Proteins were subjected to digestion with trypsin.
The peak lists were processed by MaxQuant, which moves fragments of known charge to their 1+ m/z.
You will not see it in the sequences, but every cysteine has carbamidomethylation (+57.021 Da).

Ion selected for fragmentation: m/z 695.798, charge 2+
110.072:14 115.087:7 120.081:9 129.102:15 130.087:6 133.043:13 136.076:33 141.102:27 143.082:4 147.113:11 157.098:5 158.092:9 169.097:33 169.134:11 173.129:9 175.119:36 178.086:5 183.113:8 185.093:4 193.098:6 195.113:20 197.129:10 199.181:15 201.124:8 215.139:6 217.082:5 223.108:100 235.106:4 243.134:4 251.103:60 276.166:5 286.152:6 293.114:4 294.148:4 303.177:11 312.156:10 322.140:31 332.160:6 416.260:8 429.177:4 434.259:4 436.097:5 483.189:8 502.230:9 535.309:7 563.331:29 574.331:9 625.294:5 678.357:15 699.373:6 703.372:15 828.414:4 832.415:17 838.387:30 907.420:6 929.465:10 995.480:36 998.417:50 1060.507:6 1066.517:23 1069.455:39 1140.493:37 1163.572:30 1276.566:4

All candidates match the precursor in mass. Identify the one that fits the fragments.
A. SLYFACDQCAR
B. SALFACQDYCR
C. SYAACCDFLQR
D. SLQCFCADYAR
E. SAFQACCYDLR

C
For the b and y ions, the match counts are 2 for A, 1 for B, 11 for C, 2 for D and 1 for E.

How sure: very high, 99%
Fragment annotation: AA-CO internal (115.09); imm(F) (120.08); imm(C(cam)) (133.04); imm(Y) (136.08); AA internal (143.08); y1-NH3 (158.09); y1 (175.12); a2 (223.11); YA internal (235.11); b2 (251.10); y2-NH3 (286.15); a3 (294.15); y2 (303.18); b3 (322.14); y3 (416.26); CCD internal (436.10); y4 (563.33); y5 (678.36); y6 (838.39); y7 (998.42); y8 (1069.46); y9 (1140.49)